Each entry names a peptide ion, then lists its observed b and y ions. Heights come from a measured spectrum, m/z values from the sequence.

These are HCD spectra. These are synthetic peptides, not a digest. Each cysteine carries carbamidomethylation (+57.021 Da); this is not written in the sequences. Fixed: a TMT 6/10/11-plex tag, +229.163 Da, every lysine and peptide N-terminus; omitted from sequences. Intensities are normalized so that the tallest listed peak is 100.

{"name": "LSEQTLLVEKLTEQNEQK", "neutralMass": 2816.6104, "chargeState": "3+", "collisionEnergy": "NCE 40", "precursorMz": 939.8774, "mass_to_charge": [343.254, 376.276, 430.286, 504.334, 559.329, 633.377, 687.387, 747.420, 788.435, 800.490, 852.980, 857.032, 901.519, 902.514, 907.556, 959.057, 972.077, 1004.521, 1014.603, 1015.599, 1036.106, 1066.122, 1093.128, 1105.569, 1113.672, 1130.152, 1157.649, 1218.653, 1221.678, 1242.714, 1599.972, 1704.953], "I": [97, 100, 37, 53, 53, 26, 54, 39, 95, 39, 12, 17, 76, 35, 14, 9, 9, 26, 73, 32, 6, 6, 6, 47, 37, 6, 7, 32, 7, 27, 7, 6], "label": ["b1", "y1", "b2", "y2", "b3", "y3", "b4", "y4", "b5", "b10²⁺", "y10²⁺", "b11²⁺", "b6", "y11²⁺", "b12²⁺", "y12²⁺", "b13²⁺", "y6", "b7", "y13²⁺", "b14²⁺", "y14²⁺", "b15²⁺", "y7", "b8", "y15²⁺", "b16²⁺", "y8", "b17²⁺", "b9", "b10", "y10"]}

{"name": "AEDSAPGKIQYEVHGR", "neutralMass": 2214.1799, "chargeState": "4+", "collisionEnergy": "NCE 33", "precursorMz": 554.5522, "mass_to_charge": [175.119, 185.103, 232.140, 234.638, 301.207, 369.199, 380.690, 430.250, 468.268, 504.954, 545.277, 597.310, 607.843, 632.309, 664.385, 679.891, 703.346, 708.401, 728.414, 756.928, 760.374, 792.446, 809.946, 874.467, 888.432, 1001.516], "I": [12, 8, 13, 2, 10, 22, 2, 20, 28, 14, 90, 24, 29, 100, 13, 6, 45, 23, 11, 74, 46, 2, 2, 7, 19, 5], "label": ["y1", "y3²⁺", "y2", "y4²⁺", "b1", "y3", "y6²⁺", "b2", "y4", "y11³⁺", "b3", "y5", "b8²⁺", "b4", "b9²⁺", "y9²⁺", "b5", "y10²⁺", "b10²⁺", "y11²⁺", "y6", "y12²⁺", "b11²⁺", "b12²⁺", "y7", "y8"]}

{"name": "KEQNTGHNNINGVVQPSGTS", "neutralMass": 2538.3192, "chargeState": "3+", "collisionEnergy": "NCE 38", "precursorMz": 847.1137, "mass_to_charge": [207.098, 448.204, 479.790, 530.314, 558.824, 587.428, 627.354, 684.375, 716.471, 741.397, 797.939, 854.960, 883.471, 933.005, 958.572, 982.539, 1046.569, 1059.620, 1116.641, 1253.700], "I": [5, 58, 3, 4, 8, 6, 32, 42, 6, 100, 36, 29, 67, 30, 7, 19, 5, 4, 8, 5], "label": ["y2", "y5", "b4²⁺", "b5²⁺", "b6²⁺", "b1", "b7²⁺", "b8²⁺", "b2", "b9²⁺", "b10²⁺", "b11²⁺", "b12²⁺", "b13²⁺", "b4", "b14²⁺", "b15²⁺", "b5", "b6", "b7"]}

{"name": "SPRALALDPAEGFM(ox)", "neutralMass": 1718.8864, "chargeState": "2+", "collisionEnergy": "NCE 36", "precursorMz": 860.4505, "mass_to_charge": [166.053, 313.122, 317.202, 370.143, 469.803, 499.186, 527.316, 570.356, 575.843, 611.361, 667.276, 675.883, 704.393, 777.927, 825.514, 938.598, 1053.625, 1221.715, 1350.758, 1407.779], "I": [22, 8, 4, 2, 3, 1, 100, 1, 5, 7, 4, 10, 13, 3, 2, 2, 23, 1, 1, 1], "label": ["y1", "y2", "b1", "y3", "b7²⁺", "y4", "b8²⁺", "b3", "b9²⁺", "b10²⁺", "y6", "b11²⁺", "b12²⁺", "b13²⁺", "b6", "b7", "b8", "b10", "b11", "b12"]}

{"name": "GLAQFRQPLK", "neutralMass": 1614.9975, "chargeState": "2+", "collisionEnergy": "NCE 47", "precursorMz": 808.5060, "mass_to_charge": [287.192, 376.276, 400.276, 451.774, 471.313, 489.360, 586.413, 599.371, 714.471, 746.440, 902.541, 1030.599, 1216.736], "I": [91, 67, 100, 7, 90, 13, 58, 96, 6, 33, 30, 4, 3], "label": ["b1", "y1", "b2", "b6²⁺", "b3", "y2", "y3", "b4", "y4", "b5", "b6", "b7", "y8"]}

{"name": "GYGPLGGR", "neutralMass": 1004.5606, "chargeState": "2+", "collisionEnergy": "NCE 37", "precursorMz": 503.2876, "mass_to_charge": [175.119, 232.140, 287.192, 289.162, 402.246, 450.255, 499.299, 507.276, 556.320, 604.329, 717.413, 719.383, 774.435], "I": [50, 4, 20, 9, 3, 21, 13, 100, 23, 10, 39, 16, 27], "label": ["y1", "y2", "b1", "y3", "y4", "b2", "y5", "b3", "y6", "b4", "b5", "y7", "b6"]}

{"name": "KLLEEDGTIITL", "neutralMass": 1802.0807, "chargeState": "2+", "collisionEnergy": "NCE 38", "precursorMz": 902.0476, "mass_to_charge": [132.102, 233.150, 587.428, 593.858, 622.369, 672.892, 700.512, 729.434, 785.976, 813.596, 942.639, 1071.681, 1186.708, 1243.730, 1344.777, 1457.862], "I": [2, 14, 6, 45, 37, 100, 3, 21, 3, 3, 3, 2, 4, 2, 7, 2], "label": ["y1", "y2", "b1", "b6²⁺", "b7²⁺", "b8²⁺", "b2", "b9²⁺", "b10²⁺", "b3", "b4", "b5", "b6", "b7", "b8", "b9"]}

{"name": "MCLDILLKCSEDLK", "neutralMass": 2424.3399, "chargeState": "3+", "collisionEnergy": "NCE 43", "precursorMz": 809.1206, "mass_to_charge": [361.211, 376.276, 489.360, 521.241, 604.387, 634.325, 669.379, 723.435, 725.921, 733.429, 749.352, 782.463, 803.450, 820.461, 839.005, 862.436, 911.487, 969.001, 975.520, 980.492, 1088.604, 1337.750], "I": [55, 66, 85, 35, 15, 10, 5, 5, 4, 5, 100, 4, 3, 11, 4, 28, 1, 4, 21, 12, 9, 2], "label": ["b1", "y1", "y2", "b2", "y3", "b3", "y7²⁺", "b8²⁺", "y8²⁺", "y4", "b4", "y9²⁺", "b9²⁺", "y5", "y10²⁺", "b5", "b11²⁺", "b12²⁺", "b6", "y6", "b7", "y7"]}

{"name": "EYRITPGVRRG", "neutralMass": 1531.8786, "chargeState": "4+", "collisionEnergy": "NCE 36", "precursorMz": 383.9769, "mass_to_charge": [214.466, 232.140, 244.159, 272.669, 321.196, 337.877, 339.692, 359.213, 371.720, 388.242, 392.232, 396.234, 428.262, 434.589, 446.758, 495.285, 522.276, 523.795, 544.331, 641.384], "I": [1, 13, 5, 4, 73, 2, 70, 94, 48, 2, 100, 20, 53, 3, 54, 4, 23, 43, 3, 8], "label": ["y6³⁺", "y2", "y4²⁺", "y5²⁺", "y6²⁺", "y9³⁺", "b3²⁺", "b1", "y7²⁺", "y3", "y10³⁺", "b4²⁺", "y8²⁺", "b9³⁺", "b5²⁺", "b6²⁺", "b2", "b7²⁺", "y5", "y6"]}

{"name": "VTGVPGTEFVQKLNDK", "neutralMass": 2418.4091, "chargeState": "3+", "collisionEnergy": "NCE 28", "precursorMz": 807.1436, "mass_to_charge": [329.239, 376.276, 586.376, 917.527, 1022.578], "I": [33, 100, 67, 67, 33], "label": ["b1", "y1", "b4", "y12²⁺", "b15²⁺"]}

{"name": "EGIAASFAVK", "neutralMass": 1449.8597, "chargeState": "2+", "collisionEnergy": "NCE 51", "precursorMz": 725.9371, "mass_to_charge": [359.213, 376.276, 416.234, 475.344, 529.318, 546.381, 600.355, 671.393, 693.450, 758.425, 851.519, 905.493], "I": [63, 24, 100, 9, 58, 5, 47, 24, 1, 16, 1, 2], "label": ["b1", "y1", "b2", "y2", "b3", "y3", "b4", "b5", "y4", "b6", "y6", "b7"]}

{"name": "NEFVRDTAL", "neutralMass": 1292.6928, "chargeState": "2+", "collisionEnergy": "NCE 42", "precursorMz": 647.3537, "mass_to_charge": [132.102, 203.139, 344.213, 438.250, 473.256, 495.764, 546.288, 575.315, 581.806, 620.324, 674.383, 719.393, 821.452, 950.494], "I": [15, 13, 30, 12, 89, 29, 7, 11, 8, 100, 9, 42, 13, 6], "label": ["y1", "y2", "b1", "b5²⁺", "b2", "b6²⁺", "b7²⁺", "y5", "b8²⁺", "b3", "y6", "b4", "y7", "y8"]}